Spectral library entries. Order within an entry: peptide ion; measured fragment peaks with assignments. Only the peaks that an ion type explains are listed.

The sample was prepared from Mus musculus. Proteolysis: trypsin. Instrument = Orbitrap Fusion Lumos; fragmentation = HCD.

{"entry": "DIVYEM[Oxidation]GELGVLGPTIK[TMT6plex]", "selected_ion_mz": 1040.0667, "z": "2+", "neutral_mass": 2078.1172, "data": {"744.4814": [100, "y5"], "857.5648": [70, "y6"], "376.2757": [56, "y1"], "687.4597": [53, "y4"], "1013.6545": [42, "y8"], "229.1181": [25, "b2"], "201.1232": [22, "a2"], "230.1700": [20, "whole tag"], "1126.7378": [20, "y9"], "489.3596": [18, "y2"], "328.1866": [17, "b3"], "334.1068": [11, "int. EM[Oxidation]G"], "1312.8016": [11, "y11"], "956.6332": [11, "y7"], "136.0756": [9, "imm(Y)"], "259.0746": [8, "int. EM[Oxidation]-18"], "316.0961": [7, "int. EM[Oxidation]G-18"], "205.0640": [7, "int. M[Oxidation]G"], "440.1485": [6, "int. YEM[Oxidation]"], "590.4074": [6, "y3"], "235.1438": [6, "int. VY-28"], "293.1131": [5, "int. YE"], "1395.8392": [5, "y12-64"], "263.1390": [5, "int. VY"], "1524.8811": [4, "y13-64"], "277.0852": [4, "int. EM[Oxidation]"], "300.1553": [4, "int. GEL"], "889.3911": [4, "b8-64"], "669.4495": [4, "y4-18"], "491.2498": [3, "b4"], "1255.7810": [3, "y10"], "422.1378": [3, "int. YEM[Oxidation]-18"], "463.1494": [3, "int. EM[Oxidation]GE"], "392.1818": [3, "int. VYE"], "187.0713": [3, "int. GE"], "620.2917": [3, "b5"], "497.1704": [3, "int. YEM[Oxidation]G"], "953.3922": [3, "b8"], "726.4720": [3, "y5-18"], "539.2172": [3, "int. VYEM[Oxidation]"], "447.1916": [2, "int. M[Oxidation]GEL"], "839.5552": [2, "y6-18"], "270.1810": [2, "int. LGV"], "824.3474": [2, "b7"]}}
Confidence: almost certain, 99%

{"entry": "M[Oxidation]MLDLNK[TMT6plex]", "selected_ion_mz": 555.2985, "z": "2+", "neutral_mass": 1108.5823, "data": {"718.4289": [100, "y4"], "490.3185": [76, "y2"], "603.4024": [63, "y3"], "831.5124": [56, "y5"], "230.1700": [45, "whole tag"], "376.2756": [39, "y1"], "279.0831": [35, "b2"], "392.1671": [26, "b3"], "328.1689": [24, "b3-64"], "215.0848": [13, "b2-64"], "473.2921": [10, "y2-17"], "962.5526": [9, "y6"], "507.1937": [8, "b4"], "701.4027": [7, "y4-17"], "251.0881": [6, "a2"], "443.1958": [6, "b4-64"], "700.4184": [5, "y4-18"], "360.1588": [4, "int. MLD"], "201.1233": [4, "int. LD-28"], "586.3757": [4, "y3-17"], "229.1181": [4, "int. LD"], "374.1566": [3, "b3-18"], "813.5012": [3, "y5-18"], "814.4846": [3, "y5-17"], "585.3916": [2, "y3-18"], "472.3077": [2, "y2-18"], "944.5429": [2, "y6-18"]}}
Confidence: almost certain, 98%

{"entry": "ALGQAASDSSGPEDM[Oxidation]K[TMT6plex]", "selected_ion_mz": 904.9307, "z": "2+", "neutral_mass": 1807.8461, "data": {"1233.5807": [100, "y10-64"], "459.3131": [85, "y2-64"], "857.4563": [74, "y6-64"], "1304.6177": [70, "y11-64"], "1031.5201": [67, "y8-64"], "800.4354": [51, "y5-64"], "185.1283": [50, "b2"], "157.1334": [50, "a2"], "944.4880": [47, "y7-64"], "1146.5482": [45, "y9-64"], "523.3114": [44, "y2"], "1095.5198": [40, "y8"], "1375.6521": [39, "y12-64"], "257.1242": [36, "int. GQA"], "1297.5780": [36, "y10"], "921.4549": [35, "y6"], "376.2758": [31, "y1"], "864.4329": [31, "y5"], "1368.6171": [28, "y11"], "1008.4859": [27, "y7"], "230.1701": [25, "whole tag"], "574.3400": [20, "y3-64"], "1439.6554": [18, "y12"], "370.2086": [15, "b4"], "328.1615": [14, "int. GQAA"], "1279.5702": [12, "y10-18"], "441.2460": [11, "b5"], "1210.5405": [10, "y9"], "638.3394": [9, "y3"], "299.1714": [9, "int. LGQ"], "342.2126": [7, "a4"], "271.1402": [7, "int. QAA"]}}
Confidence: almost certain, 99%

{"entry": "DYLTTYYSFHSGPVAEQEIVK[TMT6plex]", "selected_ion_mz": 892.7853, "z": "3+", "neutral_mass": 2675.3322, "data": {"251.1024": [100, "a2"], "475.3438": [76, "y2"], "376.2755": [64, "y1"], "279.0975": [45, "b2"], "588.4279": [42, "y3"], "717.4702": [26, "y4"], "136.0756": [25, "imm(Y)"], "1045.6067": [15, "y7"], "845.5284": [14, "y5"], "1298.7499": [14, "y10"], "230.1700": [14, "whole tag"], "1386.7841": [13, "y11 iso1"], "974.5707": [12, "y6"], "1385.7808": [11, "y11"], "392.1815": [9, "b3"], "828.5021": [9, "y5-17"], "225.0981": [8, "int. HS"], "1241.7292": [8, "y9"], "215.1389": [7, "int. LT"], "258.1081": [7, "int. EQ"], "237.1231": [6, "int. TY-28"], "475.2187": [6, "b4-18"], "285.1345": [6, "int. FH"], "372.1664": [5, "int. SFH"], "762.4256": [5, "y12^2 iso1"], "169.1334": [5, "int. PV-28"], "240.0974": [5, "int. EQ-18"], "197.1282": [5, "int. PV"], "576.2657": [5, "b5-18"], "699.4601": [4, "y4-18"], "761.9240": [4, "y12^2"], "956.5590": [4, "y6-18"], "265.1180": [4, "int. TY"], "493.2287": [3, "b4"], "1368.7671": [3, "y11-17"], "354.1556": [3, "int. SFH-18"], "535.2309": [3, "int. YSFH"], "1522.8398": [3, "y12"], "414.2625": [3, "y5-18^2"]}}
Confidence: almost certain, 99%

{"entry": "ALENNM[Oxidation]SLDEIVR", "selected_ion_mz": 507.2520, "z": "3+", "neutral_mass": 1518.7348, "data": {"631.3411": [100, "y5"], "157.1336": [75, "a2"], "516.3143": [54, "y4"], "175.1190": [49, "y1"], "387.2718": [33, "y3"], "245.0768": [25, "int. DE"], "831.4567": [24, "y7"], "274.1876": [22, "y2"], "744.4250": [22, "y6"], "185.1284": [22, "b2"], "257.1609": [16, "y2-17"], "358.1612": [15, "int. LDE"], "542.2574": [12, "b5"], "498.3040": [12, "y4-18"], "226.0823": [10, "int. EN-18"], "340.1253": [10, "int. ENN-18"], "217.0820": [8, "int. DE-28"], "813.4468": [8, "y7-18"], "215.1391": [8, "int. LE-28"], "243.1340": [7, "int. LE"], "173.1285": [7, "int. SL-28"], "158.0925": [7, "y1-17"], "244.0928": [7, "int. EN"], "525.2308": [6, "b5-17"], "358.1359": [6, "int. ENN"], "262.0859": [5, "int. NM[Oxidation]"], "613.3315": [5, "y5-18"], "229.1183": [5, "int. LD"], "370.2454": [4, "y3-17"], "229.0933": [4, "int. NN"], "428.2143": [4, "b4"], "914.4942": [3, "y8-64"], "505.1712": [3, "int. ENNM[Oxidation]"], "201.1236": [3, "int. SL"]}}
Confidence: almost certain, 99%